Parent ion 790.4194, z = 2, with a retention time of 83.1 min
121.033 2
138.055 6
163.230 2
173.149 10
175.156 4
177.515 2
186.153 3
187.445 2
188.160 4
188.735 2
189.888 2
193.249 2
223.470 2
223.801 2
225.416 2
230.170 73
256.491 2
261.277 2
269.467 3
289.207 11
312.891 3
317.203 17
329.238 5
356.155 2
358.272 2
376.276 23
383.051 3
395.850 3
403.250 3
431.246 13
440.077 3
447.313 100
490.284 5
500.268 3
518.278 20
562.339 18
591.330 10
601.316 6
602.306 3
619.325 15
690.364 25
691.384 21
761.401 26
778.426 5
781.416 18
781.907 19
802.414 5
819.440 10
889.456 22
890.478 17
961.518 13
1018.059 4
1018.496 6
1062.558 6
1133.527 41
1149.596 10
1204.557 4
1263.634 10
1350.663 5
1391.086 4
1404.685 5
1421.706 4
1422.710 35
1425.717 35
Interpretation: [TMT6plex]-SNSTAAQEDAK[TMT6plex]
Estimated probability: 99%
PTMs: a TMT 6/10/11-plex tag on the N-terminus and a TMT 6/10/11-plex tag on K11; Molecular formula: C59[13C]8H112N16[15N]2O25; Calculated mass: 1578.8255 Da; Precursor mass error: -0.8 ppm; Explained intensity: 77%; Source protein: Zinc finger protein 185 (ZNF185, O15231); Location: 388-398; Species: Homo sapiens; Observed mass: 1578.824 Da; Stretches of unproven order: none
Fragment matches:
- y2, 447.313
- intact tag, 230.170
- b9, 1133.527
- b6, 761.401
- b5, 690.364
- y1, 376.276
- b7, 889.456
- y4, 691.384
- b3, 518.278
- precursor-NH3^2, 781.907
- precursor-H2O^2, 781.416
- y3, 562.339
- b1, 317.203
- y6, 890.478
- b4, 619.325
- b2, 431.246
- y7, 961.518
- a1, 289.207
- a4, 591.330
- y5, 819.440
- y10, 1263.634
- y9, 1149.596
- b8, 1018.496
- b4-H2O, 601.316
- y8, 1062.558
- a3, 490.284
- y5-NH3, 802.414
- b10, 1204.557
- a2, 403.250
- b4-NH3, 602.306
- b3-H2O, 500.268

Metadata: The sample under study is from Homo sapiens. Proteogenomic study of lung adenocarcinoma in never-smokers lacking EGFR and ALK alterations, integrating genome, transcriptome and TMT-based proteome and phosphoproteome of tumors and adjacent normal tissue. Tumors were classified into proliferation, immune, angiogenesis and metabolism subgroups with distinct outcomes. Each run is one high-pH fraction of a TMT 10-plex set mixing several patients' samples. Sample conditions: material: lung tissue; clinical group: never-smoker lung adenocarcinoma without EGFR or ALK alteration; extract: tryptic peptides, high-pH reversed-phase fraction, global proteome; fraction: 17. Cleaved with trypsin. For these measurements the instrument was Q Exactive and fragmentation was done by HCD.